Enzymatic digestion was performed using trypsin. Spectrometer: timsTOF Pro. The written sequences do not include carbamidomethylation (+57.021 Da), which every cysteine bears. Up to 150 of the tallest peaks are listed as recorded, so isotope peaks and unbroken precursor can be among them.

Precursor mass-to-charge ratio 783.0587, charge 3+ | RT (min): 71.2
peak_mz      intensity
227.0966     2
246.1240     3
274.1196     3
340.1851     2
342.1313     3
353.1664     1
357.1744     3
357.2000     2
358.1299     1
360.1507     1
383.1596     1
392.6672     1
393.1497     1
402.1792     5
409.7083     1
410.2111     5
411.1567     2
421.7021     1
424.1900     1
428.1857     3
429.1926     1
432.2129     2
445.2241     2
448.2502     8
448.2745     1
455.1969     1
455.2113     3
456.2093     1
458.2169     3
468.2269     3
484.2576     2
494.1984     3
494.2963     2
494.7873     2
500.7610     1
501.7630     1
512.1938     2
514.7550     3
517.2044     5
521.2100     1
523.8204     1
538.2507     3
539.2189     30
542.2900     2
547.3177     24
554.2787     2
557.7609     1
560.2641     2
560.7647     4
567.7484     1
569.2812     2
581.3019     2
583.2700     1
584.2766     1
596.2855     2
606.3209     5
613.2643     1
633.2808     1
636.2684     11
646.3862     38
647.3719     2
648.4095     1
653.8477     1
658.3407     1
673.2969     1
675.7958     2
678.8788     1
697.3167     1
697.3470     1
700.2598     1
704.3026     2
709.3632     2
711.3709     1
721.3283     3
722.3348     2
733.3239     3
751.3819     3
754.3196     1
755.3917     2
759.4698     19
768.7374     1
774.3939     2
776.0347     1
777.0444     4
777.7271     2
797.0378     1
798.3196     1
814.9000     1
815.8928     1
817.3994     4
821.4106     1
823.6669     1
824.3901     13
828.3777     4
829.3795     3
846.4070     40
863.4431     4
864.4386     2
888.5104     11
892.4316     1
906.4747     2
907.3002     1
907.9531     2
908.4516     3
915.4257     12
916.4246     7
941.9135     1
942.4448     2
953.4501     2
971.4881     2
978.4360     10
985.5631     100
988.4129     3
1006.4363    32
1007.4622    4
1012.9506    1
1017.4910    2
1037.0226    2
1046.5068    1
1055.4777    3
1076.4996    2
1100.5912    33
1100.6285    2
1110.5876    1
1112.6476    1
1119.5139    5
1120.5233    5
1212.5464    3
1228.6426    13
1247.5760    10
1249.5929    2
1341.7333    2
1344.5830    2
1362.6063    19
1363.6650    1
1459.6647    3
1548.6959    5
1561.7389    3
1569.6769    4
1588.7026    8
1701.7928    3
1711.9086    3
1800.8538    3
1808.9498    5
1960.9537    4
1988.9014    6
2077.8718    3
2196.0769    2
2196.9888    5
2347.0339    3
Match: DGTHQPPICIQDPEIVVSVSR, 0.99
PTMs: only the fixed ones | Elemental formula: C100H163N29O34S | Monoisotopic mass: 2346.1638 Da | Intensity explained: 68% | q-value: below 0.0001 | Protein: Carboxylic ester hydrolase (ces3, A0A8C9ZGY3) | Precursor neutral mass: 2346.154 Da
Annotated peaks: 246.1240 -> internal-IC-CO, 274.1196 -> internal-IC, 340.1851 -> internal-PEI, 342.1313 -> internal-DPE, 357.1744 -> internal-IQD, 393.1497 -> b4-H2O, 402.1792 -> internal-CIQ, 411.1567 -> b4, 424.1900 -> internal-GTHQ, 448.2502 -> y4, 455.2113 -> internal-DPEI, 468.2269 -> internal-PPIC, 484.2576 -> internal-PICI, 517.2044 -> internal-CIQD, 521.2100 -> b5-H2O, 539.2189 -> b5, 542.2900 -> y10-NH3²⁺, 547.3177 -> y5, 560.2641 -> b10²⁺, 606.3209 -> y11-NH3²⁺, 636.2684 -> b6, 646.3862 -> y6, 673.2969 -> b12-NH3²⁺, 709.3632 -> internal-PPICIQ, 721.3283 -> b13-H2O²⁺, 733.3239 -> b7, 751.3819 -> y13²⁺, 759.4698 -> y7, 846.4070 -> b8, 888.5104 -> y8, 978.4360 -> a9, 985.5631 -> y9, 1006.4363 -> b9, 1100.5912 -> y10, 1119.5139 -> b10, 1120.5233 -> b10 iso1, 1228.6426 -> y11, 1247.5760 -> b11, 1341.7333 -> y12, 1344.5830 -> b12-H2O, 1362.6063 -> b12, 1459.6647 -> b13, 1588.7026 -> b14, 1701.7928 -> b15, 1711.9086 -> y15, 1800.8538 -> b16, 1808.9498 -> y16